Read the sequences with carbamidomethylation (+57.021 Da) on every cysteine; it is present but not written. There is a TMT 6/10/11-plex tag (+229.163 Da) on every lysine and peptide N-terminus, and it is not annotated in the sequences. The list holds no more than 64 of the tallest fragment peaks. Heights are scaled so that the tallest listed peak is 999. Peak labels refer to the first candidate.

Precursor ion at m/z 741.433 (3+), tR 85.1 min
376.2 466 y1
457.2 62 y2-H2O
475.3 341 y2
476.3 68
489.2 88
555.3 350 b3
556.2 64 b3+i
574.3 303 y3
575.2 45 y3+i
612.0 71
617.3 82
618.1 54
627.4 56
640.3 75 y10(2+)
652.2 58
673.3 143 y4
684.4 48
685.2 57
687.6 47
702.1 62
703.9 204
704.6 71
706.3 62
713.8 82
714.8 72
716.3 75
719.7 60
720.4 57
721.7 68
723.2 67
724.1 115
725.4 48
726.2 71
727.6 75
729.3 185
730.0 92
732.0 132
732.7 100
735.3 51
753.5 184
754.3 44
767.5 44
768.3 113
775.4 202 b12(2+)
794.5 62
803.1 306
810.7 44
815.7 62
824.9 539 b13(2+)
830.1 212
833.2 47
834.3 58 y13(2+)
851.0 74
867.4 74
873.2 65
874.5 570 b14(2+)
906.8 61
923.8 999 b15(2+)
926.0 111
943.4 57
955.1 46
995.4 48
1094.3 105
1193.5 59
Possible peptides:
1. VLIPYQGPSSDYVVVK - 99%
Mods: only the fixed ones
Matched intensity: 50%
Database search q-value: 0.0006
Source protein: Sortilin-related receptor (Sorl1, O88307)
Residues whose order the peaks leave open: V1-I3, P4-Q6, G7-Y12

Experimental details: Sample source (organism): Mus musculus. Proteins were digested with trypsin. Which fragmentation method? CID. The fragment scans are low resolution (about ±0.5 m/z).